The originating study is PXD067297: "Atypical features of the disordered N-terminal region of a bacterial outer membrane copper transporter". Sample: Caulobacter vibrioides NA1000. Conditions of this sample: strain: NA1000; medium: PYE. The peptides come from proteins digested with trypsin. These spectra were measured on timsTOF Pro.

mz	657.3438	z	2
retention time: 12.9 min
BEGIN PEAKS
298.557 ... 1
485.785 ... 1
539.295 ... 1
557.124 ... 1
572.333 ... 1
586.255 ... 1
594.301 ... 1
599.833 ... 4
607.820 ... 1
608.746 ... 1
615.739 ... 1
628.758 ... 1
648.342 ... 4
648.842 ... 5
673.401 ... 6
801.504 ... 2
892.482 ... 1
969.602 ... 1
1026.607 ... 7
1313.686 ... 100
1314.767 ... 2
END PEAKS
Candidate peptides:
1. DGDGPAKPFKGPK (high, 90%)
Theoretical neutral mass: 1312.6776 Da
Share of listed intensity explained: 89%
Source protein: DEAD-box RNA helicase-like protein (CCNA_01546, A0A0H3C896)
Neutral mass: 1312.673 Da
Order not fixed by the main ion series: G2-D3, P5-A6, P8-K13
Labelled peaks: 1313.686: p; 1026.607: y10; 673.401: y6; 648.842: p-NH3(2+); 648.342: p-H2O(2+); 599.833: y12(2+); 801.504: y7; 969.602: y9